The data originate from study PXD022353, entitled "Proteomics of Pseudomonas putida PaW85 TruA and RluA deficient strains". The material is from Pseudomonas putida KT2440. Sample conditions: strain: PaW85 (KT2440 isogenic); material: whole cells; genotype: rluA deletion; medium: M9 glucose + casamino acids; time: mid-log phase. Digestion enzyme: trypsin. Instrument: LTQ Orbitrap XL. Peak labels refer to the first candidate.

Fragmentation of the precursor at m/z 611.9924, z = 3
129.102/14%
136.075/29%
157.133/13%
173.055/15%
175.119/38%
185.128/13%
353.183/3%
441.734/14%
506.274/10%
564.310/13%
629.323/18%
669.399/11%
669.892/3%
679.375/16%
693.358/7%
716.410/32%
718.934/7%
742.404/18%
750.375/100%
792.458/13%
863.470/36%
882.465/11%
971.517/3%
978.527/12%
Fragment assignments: y1 (175.119); y4 (564.310); y5 (693.358); y6 (750.375); y7 (863.470); b7 (629.323); b8 (742.404); b11 (971.517); b10-H2O (882.465); b10-H2O(2+) (441.734); int AL-CO (157.133); int AL (185.128)
Peptide call: GATKEAALASALGEFIER
Confidence: good
Calculated monoisotopic mass: 1832.9632 Da | Mass error: -4.3 ppm | Bond coverage: 7 of 17 | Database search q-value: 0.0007 | Species: Pseudomonas putida | Neutral mass: 1832.955 Da | Order not shown by the fragments: G1-A7, A9-A11, F15-E17